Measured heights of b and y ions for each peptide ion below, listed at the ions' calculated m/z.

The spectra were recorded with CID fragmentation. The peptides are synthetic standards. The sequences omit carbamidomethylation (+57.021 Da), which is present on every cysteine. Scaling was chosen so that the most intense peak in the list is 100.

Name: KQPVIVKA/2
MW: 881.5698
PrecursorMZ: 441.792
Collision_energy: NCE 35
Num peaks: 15
218.150 16 y2
257.161 13 b2
313.715 2 y6^2
317.218 14 y3
333.221 1 b6^2
354.214 6 b3
377.745 8 y7^2
397.268 26 b7^2
430.302 7 y4
453.282 2 b4
566.366 15 b5
626.424 100 y6
665.434 56 b6
754.482 26 y7
793.529 3 b7

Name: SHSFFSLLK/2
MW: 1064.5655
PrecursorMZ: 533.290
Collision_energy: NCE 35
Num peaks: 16
225.098 52 b2
260.197 6 y2
312.130 9 b3
373.281 2 y3
403.695 5 b7^2
421.245 9 y7^2
459.199 6 b4
460.313 9 y4
489.774 14 y8^2
606.267 3 b5
607.381 10 y5
693.299 2 b6
754.450 43 y6
806.383 11 b7
841.482 100 y7
919.467 16 b8

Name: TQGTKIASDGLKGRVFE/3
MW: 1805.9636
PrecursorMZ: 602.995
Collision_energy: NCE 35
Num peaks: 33
230.114 5 b2
287.135 1 b3
295.129 2 y2
368.211 9 y6^2
388.183 2 b4
424.753 2 y7^2
453.264 65 y8^2
480.243 1 b10^2
510.777 2 y9^2
516.278 3 b5
536.785 3 b11^2
550.298 3 y4
554.293 21 y10^2
589.812 6 y11^2
607.320 13 y5
629.362 3 b6
646.354 11 y12^2
700.399 3 b7
707.394 3 b14^2
710.401 13 y13^2
735.415 12 y6
756.928 3 b15^2
760.925 11 y14^2
787.431 1 b8
789.436 100 y15^2
830.462 10 b16^2
848.499 2 y7
902.458 16 b9
905.520 6 y8
959.479 2 b10
1072.563 3 b11
1107.579 1 y10
1178.616 2 y11

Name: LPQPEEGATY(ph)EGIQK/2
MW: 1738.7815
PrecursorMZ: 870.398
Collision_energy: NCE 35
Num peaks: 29
275.171 3 y2
339.203 6 b3
388.255 2 y3
445.277 13 y4
459.702 1 y7^2
523.731 3 y9^2
565.298 6 b5
574.320 13 y5
588.253 2 y10^2
652.774 4 y11^2
694.341 17 b6
701.300 30 y12^2
751.362 4 b7
765.330 15 y13^2
813.856 34 y14^2
817.349 25 y6
822.399 8 b8
918.397 24 y7
923.447 3 b9
989.434 11 y8
1046.455 43 y9
1166.477 5 b10
1175.498 8 y10
1295.519 13 b11
1304.541 5 y11
1352.541 12 b12
1401.593 100 y12
1465.625 12 b13
1593.683 7 b14

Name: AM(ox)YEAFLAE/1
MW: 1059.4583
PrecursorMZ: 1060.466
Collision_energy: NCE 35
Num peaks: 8
479.250 1 y4
511.186 3 b4
550.287 4 y5
582.223 4 b5
679.330 2 y6
729.291 18 b6
842.375 85 b7
913.412 100 b8

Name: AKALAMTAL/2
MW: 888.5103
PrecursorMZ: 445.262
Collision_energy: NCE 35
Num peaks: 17
132.102 11 y1
200.139 13 b2
203.139 15 y2
271.176 3 b3
304.187 67 y3
344.197 1 b7^2
379.715 26 b8^2
384.261 61 b4
409.744 3 y8^2
435.227 49 y4
455.298 52 b5
506.264 56 y5
586.338 100 b6
619.348 5 y6
687.386 26 b7
690.385 20 y7
758.423 67 b8

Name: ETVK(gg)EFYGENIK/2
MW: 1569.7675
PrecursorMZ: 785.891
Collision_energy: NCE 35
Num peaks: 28
260.197 1 y2
374.240 17 y3
424.711 4 b6^2
435.721 3 y7^2
500.243 5 y8^2
503.282 9 y4
506.243 4 b7^2
534.753 3 b8^2
560.304 76 y5
572.304 9 b4
621.312 64 y9^2
656.296 13 b10^2
670.846 59 y10^2
701.346 20 b5
712.838 12 b11^2
721.370 100 y11^2
723.367 64 y6
848.415 14 b6
870.436 56 y7
999.478 68 y8
1011.478 20 b7
1068.500 2 b8
1197.542 9 b9
1241.616 16 y9
1311.585 3 b10
1340.684 3 y10
1424.669 11 b11
1441.732 2 y11

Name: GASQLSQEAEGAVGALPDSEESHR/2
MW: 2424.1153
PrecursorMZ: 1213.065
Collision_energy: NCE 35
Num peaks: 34
399.210 3 y3
457.241 1 b5
528.253 5 y4
657.295 3 y5
672.331 1 b7
684.331 1 y13^2
744.327 28 y6
801.374 3 b8
859.354 3 y7
872.411 3 b9
956.407 100 y8
984.948 7 y19^2
1001.453 5 b10
1041.490 6 y20^2
1058.475 2 b11
1069.491 31 y9
1105.520 2 y21^2
1129.512 7 b12
1140.528 16 y10
1149.036 4 y22^2
1197.549 42 y11
1228.580 6 b13
1285.602 3 b14
1296.618 22 y12
1356.639 9 b15
1367.655 7 y13
1424.676 27 y14
1469.723 14 b16
1553.719 10 y15
1624.756 12 y16
1681.803 3 b18
1753.799 4 y17
1881.857 1 y18
1968.889 3 y19